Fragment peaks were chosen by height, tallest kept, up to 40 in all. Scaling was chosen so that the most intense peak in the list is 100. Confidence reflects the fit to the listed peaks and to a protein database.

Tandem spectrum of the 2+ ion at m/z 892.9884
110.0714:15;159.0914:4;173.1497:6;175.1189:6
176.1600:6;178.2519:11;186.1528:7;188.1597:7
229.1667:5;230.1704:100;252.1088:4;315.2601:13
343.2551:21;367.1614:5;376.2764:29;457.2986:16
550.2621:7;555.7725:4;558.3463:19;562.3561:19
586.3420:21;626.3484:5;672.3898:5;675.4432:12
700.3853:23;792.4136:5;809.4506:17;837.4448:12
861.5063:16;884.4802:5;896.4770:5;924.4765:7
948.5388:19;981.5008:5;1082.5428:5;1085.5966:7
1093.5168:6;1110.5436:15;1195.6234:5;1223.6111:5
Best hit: [+229.1629]-LNENHSGELWK[+229.1629] (prob. 0.99)
Mods: a TMT 6/10/11-plex tag on the N-terminus and a TMT 6/10/11-plex tag on K11 | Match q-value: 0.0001
Fragment annotation: 110.07 imm(H), 159.09 imm(W), 230.17 intact tag, 252.11 int(NH), 315.26 a1+, 343.26 b1+, 376.28 y1+, 457.30 b2+, 555.77 b8++, 558.35 a3+, 562.36 y2+, 586.34 b3+, 672.39 a4+, 675.44 y3+, 700.39 b4+, 809.45 a5+, 837.44 b5+, 861.51 y5+, 884.48 precursor-NH3++, 896.48 a6+, 924.48 b6+, 948.54 y6+, 981.50 b7+, 1082.54 a8+, 1085.60 y7+, 1093.52 b8-NH3+, 1110.54 b8+

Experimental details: Sample species: Homo sapiens. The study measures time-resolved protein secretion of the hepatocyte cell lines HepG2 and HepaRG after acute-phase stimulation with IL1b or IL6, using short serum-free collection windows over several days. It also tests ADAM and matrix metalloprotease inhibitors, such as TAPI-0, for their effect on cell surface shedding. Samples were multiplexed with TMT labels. Conditions of this sample: material: secretome (cell culture supernatant). Proteolytic enzyme: trypsin. The measurements were made on Q Exactive.